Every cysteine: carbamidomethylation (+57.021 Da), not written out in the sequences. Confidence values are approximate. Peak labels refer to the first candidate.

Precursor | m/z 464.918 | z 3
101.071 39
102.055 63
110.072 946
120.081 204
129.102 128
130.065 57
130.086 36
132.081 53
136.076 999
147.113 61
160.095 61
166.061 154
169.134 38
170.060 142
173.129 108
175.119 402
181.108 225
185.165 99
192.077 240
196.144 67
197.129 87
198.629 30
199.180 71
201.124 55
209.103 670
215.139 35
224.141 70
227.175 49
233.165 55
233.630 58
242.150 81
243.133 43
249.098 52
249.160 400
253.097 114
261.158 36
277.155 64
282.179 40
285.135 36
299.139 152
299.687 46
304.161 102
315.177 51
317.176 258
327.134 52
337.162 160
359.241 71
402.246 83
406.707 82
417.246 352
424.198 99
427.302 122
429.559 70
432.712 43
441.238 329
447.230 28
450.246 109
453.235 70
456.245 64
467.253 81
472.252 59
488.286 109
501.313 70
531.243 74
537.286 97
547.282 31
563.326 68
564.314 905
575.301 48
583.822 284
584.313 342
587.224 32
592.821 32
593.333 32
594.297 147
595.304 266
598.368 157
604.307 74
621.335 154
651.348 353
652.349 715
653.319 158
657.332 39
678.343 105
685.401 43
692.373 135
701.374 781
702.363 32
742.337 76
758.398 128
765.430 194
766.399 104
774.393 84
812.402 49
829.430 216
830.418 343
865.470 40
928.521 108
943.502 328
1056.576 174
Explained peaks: 110.072 (H immonium) | 564.314 (y4) | 701.374 (y5) | 652.349 (y10-H2O++) | 209.103 (b2) | 175.119 (y1) | 417.246 (y3) | 830.418 (y6) | 584.313 (y9-NH3++) | 441.238 (y10+++) | 943.502 (y7) | 583.822 (y9-H2O++) | 181.108 (a2) | 829.430 (b7) | 120.081 (F immonium) | 1056.576 (y8) | 337.162 (b3) | 692.373 (b6) | 450.246 (b4) | 304.161 (y2) | 406.707 (b7-NH3++) | 242.150 (int(QL)) | 199.180 (int(LL-CO)) | 563.326 (b5) | 102.055 (E immonium) | 472.252 (y7++) | 233.165 (int(FL-CO)) | 812.402 (b7-NH3) | 227.175 (int(LL)) | 243.133 (int(LE)) | 101.071 (Q immonium) | 285.135 (int(HF)) | 261.158 (int(FL)) | 215.139 (int(LE-CO)) | 592.821 (y9++) | 547.282 (y4-NH3)
Shortlist:
1. AHQLLEHFLER	almost certain
Bonds covered: 10 of 10 | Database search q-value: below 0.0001 | Source protein: Uncharacterized protein (SMACR_07974, A0A8S8ZUF5) | Residues: 888-898 | Protein's organism: Sordaria macrospora | Stretches of unproven order: none

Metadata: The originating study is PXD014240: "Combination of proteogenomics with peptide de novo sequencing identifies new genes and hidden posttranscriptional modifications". This one is from Sordaria macrospora. Experimental condition: strain: R19027 (wild type); genotype: wild type; genome: PRJNA391581; material: mycelium; time: 7 days; medium: BMM liquid medium; method: trypsin digestion, pH 8. Digest: trypsin.